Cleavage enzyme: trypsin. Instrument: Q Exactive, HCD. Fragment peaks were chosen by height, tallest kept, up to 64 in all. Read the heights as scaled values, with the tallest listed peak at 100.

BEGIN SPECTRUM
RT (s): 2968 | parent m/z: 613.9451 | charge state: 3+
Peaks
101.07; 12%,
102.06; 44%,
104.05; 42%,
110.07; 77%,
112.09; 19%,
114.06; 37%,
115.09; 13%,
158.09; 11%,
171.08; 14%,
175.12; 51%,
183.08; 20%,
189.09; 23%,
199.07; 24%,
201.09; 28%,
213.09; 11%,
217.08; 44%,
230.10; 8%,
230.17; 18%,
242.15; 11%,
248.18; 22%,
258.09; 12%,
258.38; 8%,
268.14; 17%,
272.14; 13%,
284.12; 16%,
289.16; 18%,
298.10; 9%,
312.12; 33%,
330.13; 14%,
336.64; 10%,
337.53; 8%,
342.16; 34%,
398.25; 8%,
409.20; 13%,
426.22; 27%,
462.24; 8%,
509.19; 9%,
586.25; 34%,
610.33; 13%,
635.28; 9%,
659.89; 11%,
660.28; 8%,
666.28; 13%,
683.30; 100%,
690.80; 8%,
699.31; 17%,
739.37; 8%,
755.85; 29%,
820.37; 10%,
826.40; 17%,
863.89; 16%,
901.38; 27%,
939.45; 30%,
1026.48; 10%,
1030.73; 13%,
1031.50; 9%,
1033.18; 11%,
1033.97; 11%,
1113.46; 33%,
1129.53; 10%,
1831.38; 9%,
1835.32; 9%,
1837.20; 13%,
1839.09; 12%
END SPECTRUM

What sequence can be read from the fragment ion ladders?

At charge 3+, a precursor m/z of 613.9451 gives a neutral mass of 1838.813 Da.

y-ion series, C-terminus onward, starting at 19.018 (water plus a proton):
y1 175.12: +156.10 = R
y2 289.16: +114.04 = N
y3 426.22: +137.06 = H
y4 586.25: +160.03 = C(+57.02)
y5 683.30: +97.05 = P
y7 901.38: +218.08 = a mass that would fit A + M(+15.99), or M + S
y9 1113.46: +212.08 = a mass that would fit D + P
From the end of the y ladder to the whole peptide (MH+): 726.36 = an open gap

The b series goes from the N-terminus, and its starting value is a proton (1.007):
b1 114.06: +113.05 = A with the terminal +42.01
b2 201.09: +87.03 = S
b3 330.13: +129.04 = E
b 939.45: +609.32 = an open gap
b 1026.48: +87.03 = S

b 330.13 plus y 1113.46 differs from the neutral mass plus two protons by 397.24 = an open gap
b 1026.48 plus y 683.30 differs from the neutral mass plus two protons by 131.05 = M

From these steps alone: [+42.0106]-ASE<397.24><212.08>SMPC[+57.0215]HNR.

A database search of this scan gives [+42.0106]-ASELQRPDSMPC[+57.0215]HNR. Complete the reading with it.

The gap of 397.24 is LQR, calculated 397.244.
The gap of 212.08 is PD, calculated 212.080.
Total: 1838.815 Da calculated, 1838.813 Da from the precursor.

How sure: very strong
Identified fragments:
Q immonium 101.07
E immonium 102.06
M immonium 104.05
H immonium 110.07
R-NH3 immonium 112.09
b1 114.06
y1-NH3 158.09
y1 175.12
b2-H2O 183.08
int(SE-CO) 189.09
int(SE-H2O) 199.07
b2 201.09
int(PD) 213.09
int(SE) 217.08
int(PC[+57.0215]-CO) 230.10
int(LQ) 242.15
int(PC[+57.0215]) 258.09
y2-NH3 272.14
y2 289.16
int(C[+57.0215]H) 298.10
b3-H2O 312.12
b3 330.13
y5 2+ 342.16
int(LQR) 398.25
y3-NH3 409.20
y3 426.22
int(PC[+57.0215]HN) 509.19
y4 586.25
y10 2+ 635.28
y5-NH3 666.28
y5 683.30
y11-NH3 2+ 690.80
y11 2+ 699.31
y12 2+ 755.85
y13 2+ 820.37
y14 2+ 863.89
y7 901.38
b8 939.45
b9 1026.48
y9 1113.46